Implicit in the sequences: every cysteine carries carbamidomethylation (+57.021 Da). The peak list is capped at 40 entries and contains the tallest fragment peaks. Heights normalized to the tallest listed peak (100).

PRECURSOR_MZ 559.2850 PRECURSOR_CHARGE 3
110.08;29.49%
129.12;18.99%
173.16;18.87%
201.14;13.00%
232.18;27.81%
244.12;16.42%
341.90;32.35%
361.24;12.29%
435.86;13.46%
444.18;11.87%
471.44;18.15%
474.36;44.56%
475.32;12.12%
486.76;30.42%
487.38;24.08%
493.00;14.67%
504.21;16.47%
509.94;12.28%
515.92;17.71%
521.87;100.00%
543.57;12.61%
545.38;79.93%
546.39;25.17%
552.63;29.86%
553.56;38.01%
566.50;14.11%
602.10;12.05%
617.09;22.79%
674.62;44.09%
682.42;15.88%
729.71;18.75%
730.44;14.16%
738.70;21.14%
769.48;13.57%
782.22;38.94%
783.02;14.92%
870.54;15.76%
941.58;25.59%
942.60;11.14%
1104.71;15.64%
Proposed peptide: LSQDKYATSHALEGR
Confidence in the match: 99%
Calculated monoisotopic mass: 1674.8325 Da; Precursor error: +0.4 ppm; Bond coverage: 13 of 14; Protein match: Uncharacterized protein (TGME49_227000, S8F125); Residues: 165-179; Taxon: Toxoplasma gondii; Residues the ladder does not order: G14-R15
Labelled peaks: y2 232.18; y3 361.24; y4 474.36; y5 545.38; y6 682.42; y6 2+ 341.90; y7 769.48; y8 870.54; y8 2+ 435.86; y9 941.58; y9 2+ 471.44; y10 1104.71; y11 2+ 617.09; y12 2+ 674.62; y13 2+ 738.70; y13 3+ 493.00; y14 2+ 782.22; y14 3+ 521.87; b2 201.14; b4 444.18; b10 2+ 566.50; b11 2+ 602.10; a2 173.16; precursor-H2O 3+ 553.56; immonium H 110.08; y4 isotope 475.32; y5 isotope 546.39; y9 isotope 942.60

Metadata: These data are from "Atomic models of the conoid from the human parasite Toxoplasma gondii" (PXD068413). The sample under study is from Toxoplasma gondii. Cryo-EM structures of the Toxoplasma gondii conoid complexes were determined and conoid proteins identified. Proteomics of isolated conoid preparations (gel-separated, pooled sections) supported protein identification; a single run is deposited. The proteins were cleaved with trypsin. The instrument was Orbitrap Eclipse. Fragment masses are of low resolution, good to about 0.5 m/z.